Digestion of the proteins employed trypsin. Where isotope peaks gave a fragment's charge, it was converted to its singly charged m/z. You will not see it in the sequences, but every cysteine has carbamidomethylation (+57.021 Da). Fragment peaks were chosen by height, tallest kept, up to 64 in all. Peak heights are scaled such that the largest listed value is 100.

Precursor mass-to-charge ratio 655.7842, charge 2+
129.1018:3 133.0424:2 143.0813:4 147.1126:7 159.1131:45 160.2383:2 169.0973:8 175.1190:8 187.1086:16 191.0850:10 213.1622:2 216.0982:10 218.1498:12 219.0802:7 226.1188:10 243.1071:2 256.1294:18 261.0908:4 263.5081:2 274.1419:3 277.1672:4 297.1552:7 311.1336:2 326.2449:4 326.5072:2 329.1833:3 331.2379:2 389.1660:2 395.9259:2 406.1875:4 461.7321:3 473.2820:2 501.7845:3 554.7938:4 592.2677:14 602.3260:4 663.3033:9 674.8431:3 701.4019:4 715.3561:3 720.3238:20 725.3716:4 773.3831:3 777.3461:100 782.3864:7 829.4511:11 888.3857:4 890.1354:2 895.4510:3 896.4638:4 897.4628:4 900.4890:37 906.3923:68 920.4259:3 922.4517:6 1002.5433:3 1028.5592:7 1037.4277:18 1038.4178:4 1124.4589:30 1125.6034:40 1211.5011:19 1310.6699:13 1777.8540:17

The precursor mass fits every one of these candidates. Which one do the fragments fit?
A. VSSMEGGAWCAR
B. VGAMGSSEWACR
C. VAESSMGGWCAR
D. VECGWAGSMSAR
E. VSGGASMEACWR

A: VSSMEGGAWCAR.

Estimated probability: 99%
Peak annotations:
133.0424 → C(cam) immonium
159.1131 → a2
169.0973 → b2-18
175.1190 → y1
187.1086 → b2
191.0850 → int SM-28
219.0802 → int SM
256.1294 → b3-18
261.0908 → int ME
274.1419 → b3
389.1660 → y3-17
406.1875 → y3
592.2677 → y4
663.3033 → y5
720.3238 → y6
777.3461 → y7
888.3857 → y8-18
906.3923 → y8
1037.4277 → y9
1124.4589 → y10
1211.5011 → y11